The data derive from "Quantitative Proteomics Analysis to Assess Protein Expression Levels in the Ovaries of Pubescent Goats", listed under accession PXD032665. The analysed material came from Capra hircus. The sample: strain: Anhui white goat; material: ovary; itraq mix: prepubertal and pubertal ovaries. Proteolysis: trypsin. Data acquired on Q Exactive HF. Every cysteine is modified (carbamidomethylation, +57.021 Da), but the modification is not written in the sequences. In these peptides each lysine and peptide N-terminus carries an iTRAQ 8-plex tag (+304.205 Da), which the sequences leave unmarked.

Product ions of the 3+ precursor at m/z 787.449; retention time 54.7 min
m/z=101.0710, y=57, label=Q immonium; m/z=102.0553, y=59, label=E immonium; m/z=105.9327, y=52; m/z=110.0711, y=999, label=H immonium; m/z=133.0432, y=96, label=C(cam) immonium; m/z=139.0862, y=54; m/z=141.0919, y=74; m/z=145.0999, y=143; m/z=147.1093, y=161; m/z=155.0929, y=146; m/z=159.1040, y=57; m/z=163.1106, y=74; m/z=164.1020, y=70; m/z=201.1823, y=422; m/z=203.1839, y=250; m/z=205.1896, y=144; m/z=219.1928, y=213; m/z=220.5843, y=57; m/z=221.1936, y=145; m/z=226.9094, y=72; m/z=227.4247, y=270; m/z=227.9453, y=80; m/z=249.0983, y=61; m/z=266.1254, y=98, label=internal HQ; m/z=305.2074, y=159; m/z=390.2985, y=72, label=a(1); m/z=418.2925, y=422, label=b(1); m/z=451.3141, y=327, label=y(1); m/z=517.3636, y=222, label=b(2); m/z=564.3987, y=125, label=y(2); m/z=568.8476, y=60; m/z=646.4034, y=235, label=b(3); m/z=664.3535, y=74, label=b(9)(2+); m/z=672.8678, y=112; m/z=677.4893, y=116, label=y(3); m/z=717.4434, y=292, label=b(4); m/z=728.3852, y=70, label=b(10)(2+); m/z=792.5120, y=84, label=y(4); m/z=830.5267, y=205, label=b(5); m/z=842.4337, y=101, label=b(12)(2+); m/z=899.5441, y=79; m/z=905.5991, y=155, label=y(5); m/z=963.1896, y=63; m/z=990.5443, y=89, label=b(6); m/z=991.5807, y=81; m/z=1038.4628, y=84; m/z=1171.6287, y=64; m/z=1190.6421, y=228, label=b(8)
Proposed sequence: LVEALCAEHQIN[+0.9840]LIK - 99%
Modified residues: deamidation on N12; Calculated monoisotopic mass: 2359.3395 Da; Precursor neutral mass: 2359.325 Da; Order not shown by the fragments: A7-E8